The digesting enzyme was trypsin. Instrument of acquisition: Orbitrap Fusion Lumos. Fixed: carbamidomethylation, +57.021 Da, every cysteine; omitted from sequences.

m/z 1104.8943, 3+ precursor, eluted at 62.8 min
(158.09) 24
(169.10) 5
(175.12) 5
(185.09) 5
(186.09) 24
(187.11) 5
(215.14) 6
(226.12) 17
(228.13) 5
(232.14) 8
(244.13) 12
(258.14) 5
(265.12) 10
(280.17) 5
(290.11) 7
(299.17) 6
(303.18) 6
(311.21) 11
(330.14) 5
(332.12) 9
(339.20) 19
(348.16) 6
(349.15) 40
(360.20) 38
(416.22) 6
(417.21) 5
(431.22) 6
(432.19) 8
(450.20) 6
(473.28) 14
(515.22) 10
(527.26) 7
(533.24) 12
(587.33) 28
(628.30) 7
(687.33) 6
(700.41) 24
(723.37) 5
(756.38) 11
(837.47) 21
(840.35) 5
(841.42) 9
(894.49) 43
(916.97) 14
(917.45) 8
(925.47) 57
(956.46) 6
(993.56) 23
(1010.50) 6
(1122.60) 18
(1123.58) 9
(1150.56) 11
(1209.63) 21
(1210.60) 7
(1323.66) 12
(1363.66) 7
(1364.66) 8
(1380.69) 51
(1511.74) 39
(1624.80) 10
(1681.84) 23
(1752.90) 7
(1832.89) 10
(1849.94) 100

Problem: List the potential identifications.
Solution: NAYTTLDASGLSVGLPAGLMGNSEVGHLNIGAGR
Match confidence: 99%

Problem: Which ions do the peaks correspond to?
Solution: a2 (158.09), int PA (169.10), y1 (175.12), b2 (186.09), int SV (187.11), int TL (215.14), int PAG (226.12), int LN (228.13), y2 (232.14), int SVG (244.13), int SGL (258.14), int YT (265.12), y3 (303.18), b3-17 (332.12), int GLPA (339.20), b3 (349.15), y4 (360.20), int TTLD (431.22), b4-18 (432.19), b4 (450.20), y5 (473.28), b5-18 (533.24), y6 (587.33), y7 (700.41), y15^2+ (756.38), y8 (837.47), y17^2+ (841.42), y9 (894.49), y19-17^2+ (916.97), y19^2+ (925.47), y10 (993.56), y11 (1122.60), y12 (1209.63), y13 (1323.66), b28^2+ (1363.66), y14 (1380.69), y15 (1511.74), y16 (1624.80), y17 (1681.84), y18 (1752.90), y19-17 (1832.89), y19 (1849.94)

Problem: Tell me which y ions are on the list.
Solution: y1, y2, y3, y4, y5, y6, y7, y8, y9, y10, y11, y12, y13, y14, y15, y16, y17, y18 and y19.

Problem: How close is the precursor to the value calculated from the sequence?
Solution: The calculated m/z is 1104.8929, so the error is +1.3 ppm.

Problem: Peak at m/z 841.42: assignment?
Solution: For m/z 841.42, the assignment is y17^2+: the last 17 residues (GLMGNSEVGHLNIGAGR), charge 2+.

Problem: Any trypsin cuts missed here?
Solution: No site was missed.